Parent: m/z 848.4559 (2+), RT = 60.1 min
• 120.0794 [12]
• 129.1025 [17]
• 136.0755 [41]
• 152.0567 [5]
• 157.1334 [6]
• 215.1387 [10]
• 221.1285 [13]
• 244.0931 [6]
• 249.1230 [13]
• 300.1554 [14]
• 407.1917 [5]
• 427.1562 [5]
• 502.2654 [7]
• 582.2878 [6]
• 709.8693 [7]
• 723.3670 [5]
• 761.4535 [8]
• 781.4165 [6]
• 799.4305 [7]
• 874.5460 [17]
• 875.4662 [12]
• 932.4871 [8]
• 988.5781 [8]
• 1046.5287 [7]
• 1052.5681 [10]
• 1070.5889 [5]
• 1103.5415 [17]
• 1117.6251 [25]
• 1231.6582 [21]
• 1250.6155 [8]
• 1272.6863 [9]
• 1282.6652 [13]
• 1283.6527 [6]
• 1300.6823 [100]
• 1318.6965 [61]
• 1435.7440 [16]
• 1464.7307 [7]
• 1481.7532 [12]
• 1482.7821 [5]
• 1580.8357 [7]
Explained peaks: y2 +VP 215.1387, b2 +FT 249.1230, b4 +GT 407.1917, b7 +IKL 761.4535, b8 +L 874.5460, b9 +N 988.5781, b10 +E 1117.6251, b11 +N 1231.6582, b12 +S 1318.6965, b13 +Y 1481.7532, b14 +V 1580.8357, y11-NH3 1272.6863, b5-H2O 502.2654, b12-H2O 1300.6823, b13-NH3 1464.7307, a2 221.1285, int. NE 244.0931, imm F 120.0794, imm Y 136.0755
Hits:
1. FTGTIKLLNENSYVP | 0.99
Modifications: none | Elemental formula: C78H122N18O24 | Explained intensity: 67% | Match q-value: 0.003 | Source protein: Transferrin receptor protein 1 (TFRC, P02786) | Species: Homo sapiens | Residues whose order the peaks leave open: F1-T2, G3-T4, I5-L7

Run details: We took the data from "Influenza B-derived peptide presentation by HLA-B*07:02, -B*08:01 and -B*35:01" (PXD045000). The sample was obtained from Homo sapiens. These peptides were analyzed without prior protease digestion. Spectra from Q Exactive.